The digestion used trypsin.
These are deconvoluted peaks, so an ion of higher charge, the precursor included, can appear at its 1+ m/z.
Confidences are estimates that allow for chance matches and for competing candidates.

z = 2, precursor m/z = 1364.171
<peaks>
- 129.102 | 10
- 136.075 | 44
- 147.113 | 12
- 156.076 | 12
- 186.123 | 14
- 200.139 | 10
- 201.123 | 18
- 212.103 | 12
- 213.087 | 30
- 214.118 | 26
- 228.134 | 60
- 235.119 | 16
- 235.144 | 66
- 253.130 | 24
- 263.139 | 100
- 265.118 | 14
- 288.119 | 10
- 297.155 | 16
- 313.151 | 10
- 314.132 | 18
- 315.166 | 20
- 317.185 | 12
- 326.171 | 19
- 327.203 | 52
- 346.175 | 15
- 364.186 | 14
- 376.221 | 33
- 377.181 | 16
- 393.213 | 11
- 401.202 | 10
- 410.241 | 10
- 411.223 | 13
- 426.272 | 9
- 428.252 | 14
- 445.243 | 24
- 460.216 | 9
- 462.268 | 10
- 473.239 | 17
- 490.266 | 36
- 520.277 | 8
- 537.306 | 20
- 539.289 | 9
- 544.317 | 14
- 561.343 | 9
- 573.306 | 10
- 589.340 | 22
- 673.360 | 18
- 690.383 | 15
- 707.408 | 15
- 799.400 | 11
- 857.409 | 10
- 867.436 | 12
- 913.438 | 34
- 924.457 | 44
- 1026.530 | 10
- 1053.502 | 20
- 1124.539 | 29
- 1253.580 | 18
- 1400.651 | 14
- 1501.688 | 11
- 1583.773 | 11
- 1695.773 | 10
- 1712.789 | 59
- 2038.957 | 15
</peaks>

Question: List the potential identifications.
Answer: {"YVLNVTPDLPNTFEAEGC[+57.0215]GINYLK": "99%"}

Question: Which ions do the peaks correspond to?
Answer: [(129.10, "y1-H2O"), (136.08, "Y immonium"), (147.11, "y1"), (186.12, "int. NV-CO"), (200.14, "int. LN-CO"), (201.12, "int. VT"), (212.10, "int. PN"), (213.09, "int. PD"), (214.12, "int. NV"), (228.13, "int. LN"), (235.14, "a2"), (263.14, "b2"), (297.16, "int. NVT-H2O"), (313.15, "int. PNT"), (314.13, "int. TPD"), (315.17, "int. NVT"), (326.17, "int. PDL"), (327.20, "int. VLN"), (376.22, "b3"), (426.27, "int. VLNV"), (428.25, "int. LNVT"), (460.22, "int. PNTF"), (462.27, "a4"), (473.24, "b4-NH3"), (490.27, "b4"), (520.28, "y4-NH3"), (537.31, "y4"), (561.34, "a5"), (589.34, "b5"), (673.36, "b6-NH3"), (690.38, "b6"), (707.41, "y6"), (867.44, "y7"), (913.44, "y16^2"), (924.46, "y8"), (1053.50, "y9"), (1124.54, "y10"), (1253.58, "y11"), (1400.65, "y12"), (1501.69, "y13"), (1695.77, "y15-NH3"), (1712.79, "y15")]

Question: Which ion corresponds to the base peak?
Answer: Identity of m/z 263.139: b2 - the first 2 residues (YV), charge 1+.

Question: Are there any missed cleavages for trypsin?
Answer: Missed cleavages: none.

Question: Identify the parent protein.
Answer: protein-tyrosine-phosphatase (LOC118261878, A0A9R0CTH7, Spodoptera frugiperda), residues 214 to 237 (other genes whose proteins hold it: 2).